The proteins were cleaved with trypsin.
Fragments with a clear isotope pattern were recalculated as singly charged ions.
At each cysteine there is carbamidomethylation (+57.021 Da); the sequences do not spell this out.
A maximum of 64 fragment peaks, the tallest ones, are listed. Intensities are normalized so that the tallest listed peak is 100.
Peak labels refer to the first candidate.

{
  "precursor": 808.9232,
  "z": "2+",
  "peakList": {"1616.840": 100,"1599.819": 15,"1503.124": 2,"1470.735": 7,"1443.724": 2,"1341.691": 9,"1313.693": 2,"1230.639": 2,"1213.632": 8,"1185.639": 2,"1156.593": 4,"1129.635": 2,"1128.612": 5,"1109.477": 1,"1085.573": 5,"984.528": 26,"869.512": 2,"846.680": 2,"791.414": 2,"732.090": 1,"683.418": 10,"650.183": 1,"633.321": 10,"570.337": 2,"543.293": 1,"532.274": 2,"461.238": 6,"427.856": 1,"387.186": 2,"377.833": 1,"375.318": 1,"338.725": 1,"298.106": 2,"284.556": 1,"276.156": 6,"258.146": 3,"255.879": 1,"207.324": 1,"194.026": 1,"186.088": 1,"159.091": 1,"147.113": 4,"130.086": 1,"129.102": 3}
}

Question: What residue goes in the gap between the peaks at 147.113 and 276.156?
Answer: Taking the difference yields 129.043, in agreement with glutamate (E), residue mass 129.043.

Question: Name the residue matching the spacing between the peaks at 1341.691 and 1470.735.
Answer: Taking the difference yields 129.044, in agreement with glutamate (E), residue mass 129.043.

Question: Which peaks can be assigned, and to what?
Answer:
147.113 → y1
276.156 → y2
461.238 → y4
532.274 → y5
633.321 → y6
570.337 → b5
683.418 → b6
984.528 → b8
1085.573 → b9
543.293 → b9++
1213.632 → b11
1341.691 → b12
1470.735 → b13
129.102 → y1-H2O
130.086 → y1-NH3
258.146 → y2-H2O
387.186 → y3-NH3
1443.724 → y13-NH3
1185.639 → a11
1313.693 → a12
1616.840 → prec
186.088 → int(GQ)
159.091 → W immonium

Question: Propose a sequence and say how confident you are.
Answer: RVNLSIWDTAGQEK (99%)

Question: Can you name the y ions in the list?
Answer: y1, y2, y4, y5 and y6.

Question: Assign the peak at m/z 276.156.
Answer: Identity of m/z 276.156: y2 - the last 2 residues (EK), charge 1+.